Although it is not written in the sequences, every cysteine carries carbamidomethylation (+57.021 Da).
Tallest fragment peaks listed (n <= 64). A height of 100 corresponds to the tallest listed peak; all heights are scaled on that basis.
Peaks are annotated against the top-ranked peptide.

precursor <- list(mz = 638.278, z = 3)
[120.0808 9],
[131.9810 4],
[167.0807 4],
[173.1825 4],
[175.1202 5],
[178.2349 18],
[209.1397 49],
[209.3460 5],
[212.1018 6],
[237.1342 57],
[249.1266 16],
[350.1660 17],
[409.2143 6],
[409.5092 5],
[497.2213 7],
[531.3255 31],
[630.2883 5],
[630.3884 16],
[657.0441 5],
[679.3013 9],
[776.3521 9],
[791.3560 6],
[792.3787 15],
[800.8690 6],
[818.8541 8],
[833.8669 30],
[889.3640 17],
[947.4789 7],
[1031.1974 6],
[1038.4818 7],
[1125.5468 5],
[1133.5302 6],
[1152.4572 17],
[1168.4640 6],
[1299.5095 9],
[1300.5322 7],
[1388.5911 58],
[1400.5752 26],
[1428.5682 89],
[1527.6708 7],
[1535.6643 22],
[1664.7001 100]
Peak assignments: 249.1266 -> y(2) +MV, 237.1342 -> b(2) +HV, 497.2213 -> b(4) +ME, 889.3640 -> b(7) +YND, 1388.5911 -> b(11), 1535.6643 -> b(12) +F, 1664.7001 -> b(13) +E, 350.1660 -> b(3)-H2O, 209.1397 -> a(2), 120.0808 -> imm. F
Assignment: HVMEYNDLRDDFEMV [highly likely]
Calculated mass: 1911.8131 Da
Backbone bonds with an ion: 6 of 14
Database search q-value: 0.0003
Protein match: U3 small nucleolar ribonucleoprotein protein IMP3 (LOC113493674, A0A7E5VGL8)
Protein positions: 168-182
Order not shown by the fragments: H1-V2, M3-E4, Y5-D7, L8-D11, M14-V15

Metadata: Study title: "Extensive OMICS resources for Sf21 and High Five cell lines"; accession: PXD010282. Organisms in this study: Spodoptera frugiperda and Trichoplusia ni. The sample: strain: High Five; material: cells; extract: tryptic peptides, high pH reversed-phase prefractionated; method: MaxQuant Andromeda peak list, HCD FTMS. Protein cleavage by trypsin. Where isotope peaks gave a fragment's charge, it was converted to its singly charged m/z.